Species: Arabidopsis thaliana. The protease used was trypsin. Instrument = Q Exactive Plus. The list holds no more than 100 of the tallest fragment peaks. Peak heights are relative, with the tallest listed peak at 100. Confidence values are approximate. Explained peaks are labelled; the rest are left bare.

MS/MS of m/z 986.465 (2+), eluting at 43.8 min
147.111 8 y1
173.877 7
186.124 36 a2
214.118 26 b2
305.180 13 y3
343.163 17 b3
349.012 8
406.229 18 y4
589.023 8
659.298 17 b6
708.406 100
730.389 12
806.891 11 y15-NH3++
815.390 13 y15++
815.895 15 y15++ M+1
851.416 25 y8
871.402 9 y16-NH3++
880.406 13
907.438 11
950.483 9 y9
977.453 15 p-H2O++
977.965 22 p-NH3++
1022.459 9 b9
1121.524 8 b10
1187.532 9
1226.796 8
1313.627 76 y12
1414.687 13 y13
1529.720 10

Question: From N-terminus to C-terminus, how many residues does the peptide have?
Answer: A total of 18 residues.

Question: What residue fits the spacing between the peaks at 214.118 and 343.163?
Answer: Peak-to-peak difference 129.045; matches glutamate (E), residue mass 129.043.

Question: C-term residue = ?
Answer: K, lysine.

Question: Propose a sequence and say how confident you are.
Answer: NVETNTPEHVSQTETSAK
Match probability: 0.99
Alternative assignments: none close

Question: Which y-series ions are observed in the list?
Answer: y1, y3, y4, y8, y9, y12, y13 and y15.

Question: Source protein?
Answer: RAF-like serine/threonine-protein kinase 24 (RAF24, O64768), residues 767 to 784; number of other genes with the same peptide: 3.

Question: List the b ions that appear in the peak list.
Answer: b2, b3, b6, b9 and b10.

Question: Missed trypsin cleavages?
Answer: It has none.